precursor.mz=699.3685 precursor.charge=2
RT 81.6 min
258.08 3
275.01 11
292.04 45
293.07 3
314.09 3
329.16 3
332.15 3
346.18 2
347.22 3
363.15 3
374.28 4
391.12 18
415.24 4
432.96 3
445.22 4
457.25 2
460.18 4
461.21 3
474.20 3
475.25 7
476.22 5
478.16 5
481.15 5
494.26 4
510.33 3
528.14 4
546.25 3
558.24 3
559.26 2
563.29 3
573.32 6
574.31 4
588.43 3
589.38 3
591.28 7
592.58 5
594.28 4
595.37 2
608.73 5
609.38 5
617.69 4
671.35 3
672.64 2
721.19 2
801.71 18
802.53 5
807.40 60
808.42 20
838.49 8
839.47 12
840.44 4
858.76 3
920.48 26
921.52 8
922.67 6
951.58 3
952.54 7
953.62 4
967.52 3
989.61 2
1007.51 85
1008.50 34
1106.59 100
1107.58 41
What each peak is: 347.22 [y3+ +SLK], 494.26 [y4+ +F], 807.40 [y7+ +DPT], 920.48 [y8+ +L], 1007.51 [y9+ +S], 1106.59 [y10+ +V], 292.04 [b2+ +YQ], 391.12 [b3+ +V], 478.16 [b4+ +S], 591.28 [b5+ +L], 329.16 [y3-H2O+], 275.01 [b2-NH3+], 374.28 [b3-NH3+], 460.18 [b4-H2O+], 573.32 [b5-H2O+], 363.15 [a3+], 563.29 [a5+], 808.42 [y7+ 13C], 921.52 [y8+ 13C], 1008.50 [y9+ 13C], 1107.58 [y10+ 13C]
Putative peptide: YQVSLDPTFSLK (very high, 98%)
Modified residues: none; Precursor error: -1.0 ppm; Bond coverage: 6 of 11; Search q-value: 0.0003; Source protein: P60-like lipoprotein (mhp364, Q600U0); Measured neutral mass: 1396.722 Da; Stretches of unproven order: Y1-Q2, D6-T8, S10-K12

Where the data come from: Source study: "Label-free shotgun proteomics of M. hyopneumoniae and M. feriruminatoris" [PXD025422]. Species listed for the study: Mesomycoplasma hyopneumoniae 232 and Mycoplasma feriruminatoris. The proteins had been digested by trypsin. Acquisition: CID on LTQ Orbitrap Velos. The fragment scans are low resolution (about ±0.5 m/z).